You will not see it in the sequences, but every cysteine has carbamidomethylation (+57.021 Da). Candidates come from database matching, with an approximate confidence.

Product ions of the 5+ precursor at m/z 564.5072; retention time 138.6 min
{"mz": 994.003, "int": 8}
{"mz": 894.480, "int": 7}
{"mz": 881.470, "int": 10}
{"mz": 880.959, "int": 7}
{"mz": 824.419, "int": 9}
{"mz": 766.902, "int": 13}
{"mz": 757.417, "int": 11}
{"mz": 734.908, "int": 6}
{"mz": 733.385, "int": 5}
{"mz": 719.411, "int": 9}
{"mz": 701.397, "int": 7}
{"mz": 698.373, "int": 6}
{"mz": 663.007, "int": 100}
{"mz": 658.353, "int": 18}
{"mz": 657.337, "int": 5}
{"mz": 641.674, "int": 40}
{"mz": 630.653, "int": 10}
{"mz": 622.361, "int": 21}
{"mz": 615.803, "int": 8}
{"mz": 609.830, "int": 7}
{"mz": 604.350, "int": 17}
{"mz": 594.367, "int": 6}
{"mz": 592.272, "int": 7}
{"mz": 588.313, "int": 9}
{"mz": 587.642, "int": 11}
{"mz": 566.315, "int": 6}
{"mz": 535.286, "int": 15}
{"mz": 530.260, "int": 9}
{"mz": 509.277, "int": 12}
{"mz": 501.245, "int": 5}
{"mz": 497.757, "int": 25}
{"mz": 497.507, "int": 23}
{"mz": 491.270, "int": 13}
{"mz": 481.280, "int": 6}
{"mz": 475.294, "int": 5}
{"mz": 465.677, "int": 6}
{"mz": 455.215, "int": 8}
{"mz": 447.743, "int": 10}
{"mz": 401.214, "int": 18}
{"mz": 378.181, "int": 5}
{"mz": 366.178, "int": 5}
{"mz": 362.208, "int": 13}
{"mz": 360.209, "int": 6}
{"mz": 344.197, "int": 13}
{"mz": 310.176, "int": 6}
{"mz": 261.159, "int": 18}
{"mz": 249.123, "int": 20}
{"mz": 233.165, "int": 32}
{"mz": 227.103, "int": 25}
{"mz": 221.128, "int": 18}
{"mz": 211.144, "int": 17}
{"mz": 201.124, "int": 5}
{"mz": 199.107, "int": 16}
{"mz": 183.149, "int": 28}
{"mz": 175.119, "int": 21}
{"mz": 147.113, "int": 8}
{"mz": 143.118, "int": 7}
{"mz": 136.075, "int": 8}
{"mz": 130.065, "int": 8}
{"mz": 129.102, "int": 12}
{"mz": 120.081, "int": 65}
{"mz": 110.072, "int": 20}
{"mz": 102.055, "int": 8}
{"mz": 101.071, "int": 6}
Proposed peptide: LFTFLPLPEIDHIM[Oxidation]QLHVKEPER (99%)
Molecular formula: C131H204N32O35S; Theoretical neutral mass: 2817.4888 Da; Precursor mass error: +3.8 ppm; Intensity explained: 74%; Observed mass: 2817.500 Da; Order not fixed by the main ion series: L1-F2, I13-L16, P21-E22
Ion assignments: imm. Q = 101.071, imm. E = 102.055, imm. H = 110.072, imm. F = 120.081, y1+ = 175.119, int(LP-CO) = 183.149, int(PE-CO) = 199.107, int(LP) = 211.144, int(FT-CO) = 221.128, int(PE) = 227.103, a2+ = 233.165, int(FT) = 249.123, b2+ = 261.159, b3-H2O+ = 344.197, b3+ = 362.208, int(IDH) = 366.178, y3+ = 401.214, y7++ = 447.743, int(PEID) = 455.215, a4+ = 481.280, b4-H2O+ = 491.270, b4+ = 509.277, y4+ = 530.260, y14+++ = 587.642, int(PEIDH) = 592.272, a5+ = 594.367, b5-H2O+ = 604.350, b5+ = 622.361, y15+++ = 630.653, y5+ = 658.353, y16+++ = 663.007, y11++ = 698.373, b6-H2O+ = 701.397, b6+ = 719.411, y12-CH4SO++ = 734.908, y6+ = 757.417, y12++ = 766.902, y13++ = 824.419, y14++ = 880.959, y7+ = 894.480, y16++ = 994.003

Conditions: Organism: Homo sapiens. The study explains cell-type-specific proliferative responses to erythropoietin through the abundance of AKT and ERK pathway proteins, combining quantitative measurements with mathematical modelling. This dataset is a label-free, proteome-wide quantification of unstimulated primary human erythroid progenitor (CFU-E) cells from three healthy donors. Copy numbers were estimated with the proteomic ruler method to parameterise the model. Sample conditions: strain: primary erythroid progenitor (CFU-E) cells; material: whole cell lysate; clinical group: healthy donor; treatment: unstimulated, growth factor deprived; method: label-free LC-MS/MS, Q Exactive. The enzyme used for digestion was trypsin. For these spectra the fragmentation method was HCD.